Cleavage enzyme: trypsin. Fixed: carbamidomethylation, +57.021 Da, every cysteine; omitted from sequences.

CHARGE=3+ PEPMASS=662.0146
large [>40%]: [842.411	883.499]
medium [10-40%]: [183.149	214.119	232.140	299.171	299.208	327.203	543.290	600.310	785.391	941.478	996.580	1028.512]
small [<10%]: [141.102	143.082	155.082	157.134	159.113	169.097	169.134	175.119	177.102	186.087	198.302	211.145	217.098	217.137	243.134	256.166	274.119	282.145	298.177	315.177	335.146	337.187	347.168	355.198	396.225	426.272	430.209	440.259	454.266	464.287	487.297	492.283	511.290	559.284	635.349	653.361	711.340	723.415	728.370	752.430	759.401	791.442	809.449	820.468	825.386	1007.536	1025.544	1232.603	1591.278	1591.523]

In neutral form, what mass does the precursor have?
Using (m/z − 1.00728) × 3, the mass is 1983.022 Da.

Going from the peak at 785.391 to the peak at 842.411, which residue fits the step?
A residue mass of 57.021, that of glycine (G), matches the observed gap of 57.020.

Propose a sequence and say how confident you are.
QGLPISGVGFSVGGQGPVDGR 0.99

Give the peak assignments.
- 175.119: y1
- 232.140: y2
- 347.168: y3
- 543.290: y5
- 600.310: y6
- 728.370: y7
- 785.391: y8
- 842.411: y9
- 941.478: y10
- 1028.512: y11
- 1232.603: y13
- 186.087: b2
- 299.171: b3
- 396.225: b4
- 653.361: b7
- 752.430: b8
- 809.449: b9
- 711.340: y7-NH3
- 825.386: y9-NH3
- 282.145: b3-NH3
- 492.283: b5-NH3
- 635.349: b7-H2O
- 791.442: b9-H2O
- 1025.544: b11-H2O
- 155.082: int(GP)
- 183.149: int(LP-CO)
- 211.145: int(LP)
- 214.119: int(GVG)
- 298.177: int(PIS)
- 355.198: int(PISG)
- 454.266: int(PISGV)
- 511.290: int(PISGVG)

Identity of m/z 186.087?
For m/z 186.087, the assignment is b2: the first 2 residues (QG), charge 1+.

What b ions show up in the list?
b2, b3, b4, b7, b8 and b9.